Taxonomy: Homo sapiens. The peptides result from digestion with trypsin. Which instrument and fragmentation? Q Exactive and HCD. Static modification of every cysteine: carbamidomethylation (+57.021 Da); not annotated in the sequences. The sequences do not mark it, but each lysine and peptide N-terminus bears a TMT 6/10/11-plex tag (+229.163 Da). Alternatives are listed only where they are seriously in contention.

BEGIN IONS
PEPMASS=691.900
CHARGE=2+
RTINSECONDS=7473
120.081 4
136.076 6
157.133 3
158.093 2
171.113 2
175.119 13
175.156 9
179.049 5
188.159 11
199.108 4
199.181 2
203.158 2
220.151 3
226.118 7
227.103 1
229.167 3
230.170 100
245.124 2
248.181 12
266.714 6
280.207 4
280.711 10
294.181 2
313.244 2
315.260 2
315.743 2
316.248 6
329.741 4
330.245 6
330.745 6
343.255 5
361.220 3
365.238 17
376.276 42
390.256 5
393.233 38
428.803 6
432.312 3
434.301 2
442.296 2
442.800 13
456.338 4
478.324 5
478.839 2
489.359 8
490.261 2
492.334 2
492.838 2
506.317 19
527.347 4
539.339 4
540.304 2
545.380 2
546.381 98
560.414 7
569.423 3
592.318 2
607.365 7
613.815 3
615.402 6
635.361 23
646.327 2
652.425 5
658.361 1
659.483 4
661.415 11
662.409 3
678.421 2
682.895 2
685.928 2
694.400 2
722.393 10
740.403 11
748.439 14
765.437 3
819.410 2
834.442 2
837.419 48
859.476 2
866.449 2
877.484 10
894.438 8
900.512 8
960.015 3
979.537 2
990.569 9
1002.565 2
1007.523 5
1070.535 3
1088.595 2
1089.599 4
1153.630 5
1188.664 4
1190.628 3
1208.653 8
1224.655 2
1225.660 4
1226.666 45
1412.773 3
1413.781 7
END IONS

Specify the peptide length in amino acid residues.
It has 8 residues.

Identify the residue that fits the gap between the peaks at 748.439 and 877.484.
The difference is 129.045, which corresponds to glutamate (E), residue mass 129.043.

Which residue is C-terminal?
Lysine, written K.

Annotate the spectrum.
376.276: y1
489.359: y2
546.381: y3
748.439: y5
877.484: y6
990.569: y7
393.233: b1
506.317: b2
635.361: b3
722.393: b4
837.419: b5
894.438: b6
1007.523: b7
859.476: y6-H2O
819.410: b5-H2O
365.238: a1
478.324: a2
607.365: a3
694.400: a4
866.449: a6
682.895: p-H2O^2
171.113: internal GI
136.076: Y immonium
230.170: whole tag

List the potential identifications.
  YLESN[Deamidated]GIK [near certain]

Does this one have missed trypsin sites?
Missed sites: 0.